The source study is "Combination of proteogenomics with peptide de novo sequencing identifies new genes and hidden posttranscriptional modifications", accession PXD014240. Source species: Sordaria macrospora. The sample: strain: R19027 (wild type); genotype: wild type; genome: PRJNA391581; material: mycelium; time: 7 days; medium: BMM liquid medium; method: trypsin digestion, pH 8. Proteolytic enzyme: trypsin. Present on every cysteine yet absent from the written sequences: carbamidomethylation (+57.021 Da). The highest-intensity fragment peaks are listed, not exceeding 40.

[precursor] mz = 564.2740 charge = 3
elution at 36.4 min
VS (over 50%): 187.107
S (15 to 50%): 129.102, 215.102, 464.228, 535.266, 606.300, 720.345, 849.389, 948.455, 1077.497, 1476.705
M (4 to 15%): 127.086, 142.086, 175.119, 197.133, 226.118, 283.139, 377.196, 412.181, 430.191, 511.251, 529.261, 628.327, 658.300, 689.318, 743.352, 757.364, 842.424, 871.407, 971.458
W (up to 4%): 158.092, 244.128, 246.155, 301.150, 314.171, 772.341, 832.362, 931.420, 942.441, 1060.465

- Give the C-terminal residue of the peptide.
  Arginine (R)

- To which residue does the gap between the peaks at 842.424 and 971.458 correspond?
  The separation is 129.034, consistent with glutamate (E) at residue mass 129.043.

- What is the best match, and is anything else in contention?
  {"DVVGDKEVENAASMAR": "99%"}

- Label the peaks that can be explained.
  y(1) (175.119); y(2) (246.155); y(3) (377.196); y(4) (464.228); y(5) (535.266); y(6) (606.300); y(7) (720.345); y(8) (849.389); y(9) (948.455); y(10) (1077.497); y(13)++ (689.318); y(14) (1476.705); b(2) (215.102); b(3) (314.171); b(7) (743.352); b(8) (842.424); b(9) (971.458); y(1)-NH3 (158.092); y(8)-NH3 (832.362); y(9)-NH3 (931.420); y(10)-NH3 (1060.465); a(2) (187.107); internal-DK (244.128); internal-GDK (301.150); internal-GDKE (430.191)

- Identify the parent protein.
  Spermatogenesis-associated protein 20-like TRX domain-containing protein (SMACR_06007, A0A8S8ZDQ0), residues 361 to 376.

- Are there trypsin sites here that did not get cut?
  1 missed: after K6.